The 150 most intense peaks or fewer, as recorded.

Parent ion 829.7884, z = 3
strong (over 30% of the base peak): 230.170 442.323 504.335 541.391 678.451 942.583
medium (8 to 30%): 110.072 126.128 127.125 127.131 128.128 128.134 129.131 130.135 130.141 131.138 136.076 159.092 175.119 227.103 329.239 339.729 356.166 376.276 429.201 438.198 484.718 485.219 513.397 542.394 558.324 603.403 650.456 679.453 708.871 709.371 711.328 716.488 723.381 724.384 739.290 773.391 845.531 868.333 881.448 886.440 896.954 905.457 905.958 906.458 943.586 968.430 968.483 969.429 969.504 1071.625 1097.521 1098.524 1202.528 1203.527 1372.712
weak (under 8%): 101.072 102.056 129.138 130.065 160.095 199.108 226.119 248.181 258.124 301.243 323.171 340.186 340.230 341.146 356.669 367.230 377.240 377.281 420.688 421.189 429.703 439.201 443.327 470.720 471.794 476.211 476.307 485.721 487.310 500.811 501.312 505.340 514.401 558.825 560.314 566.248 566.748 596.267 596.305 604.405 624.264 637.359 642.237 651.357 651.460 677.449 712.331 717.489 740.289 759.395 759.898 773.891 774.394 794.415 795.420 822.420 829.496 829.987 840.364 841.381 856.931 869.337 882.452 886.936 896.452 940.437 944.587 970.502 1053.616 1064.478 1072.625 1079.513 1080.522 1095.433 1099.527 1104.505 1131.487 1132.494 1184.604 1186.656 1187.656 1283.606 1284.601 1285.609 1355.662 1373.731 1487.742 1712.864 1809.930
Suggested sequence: (tmt)-VLVHPPQDGEDEPELVQK(tmt) (confidence 99%)
Modifications: a TMT 6/10/11-plex tag on the N-terminus and a TMT 6/10/11-plex tag on K18
Mass error: +0.5 ppm
Bonds covered: 15 of 17
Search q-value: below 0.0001
From protein: ATP-dependent Clp protease proteolytic subunit (Clpp, A6KQT9)
Residues whose order the peaks leave open: P6-Q7, G9-E10
What each peak is: [(101.07, "immonium Q"), (102.06, "immonium E"), (110.07, "immonium H"), (126.13, "reporter"), (127.13, "reporter"), (127.13, "reporter"), (128.13, "reporter"), (128.13, "reporter"), (129.13, "reporter"), (129.14, "reporter"), (130.14, "reporter"), (130.14, "reporter"), (131.14, "reporter"), (199.11, "int EP-CO"), (226.12, "int PQ"), (227.10, "int EP"), (230.17, "whole tag"), (301.24, "a1"), (323.17, "int PPQ"), (329.24, "b1"), (339.73, "b4 2+"), (340.19, "int PEL"), (340.23, "b4 2+ isotope"), (341.15, "int PQD"), (376.28, "y1"), (377.28, "y1 isotope"), (438.20, "int PPQD"), (439.20, "int PPQD isotope"), (442.32, "b2"), (443.33, "b2 isotope"), (471.79, "y6 2+"), (487.31, "y2-NH3"), (500.81, "b7 2+"), (501.31, "b7 2+ isotope"), (504.34, "y2"), (505.34, "y2 isotope"), (513.40, "a3"), (514.40, "a3 isotope"), (541.39, "b3"), (542.39, "b3 isotope"), (558.32, "b8 2+"), (558.83, "b8 2+ isotope"), (603.40, "y3"), (604.41, "y3 isotope"), (624.26, "int PPQDGE"), (642.24, "int PQDGED"), (650.46, "a4"), (651.36, "b10 2+"), (651.46, "a4 isotope"), (678.45, "b4"), (679.45, "b4 isotope"), (708.87, "b11 2+"), (709.37, "b11 2+ isotope"), (716.49, "y4"), (717.49, "y4 isotope"), (773.39, "b12 2+"), (773.89, "b12 2+ isotope"), (774.39, "b12 2+ 2nd isotope"), (845.53, "y5"), (856.93, "y13 2+"), (886.44, "b14 2+"), (886.94, "b14 2+ isotope"), (896.45, "y14-H2O 2+"), (905.46, "y14 2+"), (905.96, "y14 2+ isotope"), (906.46, "y14 2+ 2nd isotope"), (942.58, "y6"), (943.59, "y6 isotope"), (944.59, "y6 2nd isotope"), (1053.62, "y7-H2O"), (1071.63, "y7"), (1072.63, "y7 isotope"), (1186.66, "y8"), (1187.66, "y8 isotope"), (1372.71, "y10"), (1487.74, "y11"), (1712.86, "y13")]

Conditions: The sample was obtained from Rattus norvegicus. Digestion protease: trypsin. Measured on LTQ Orbitrap Elite.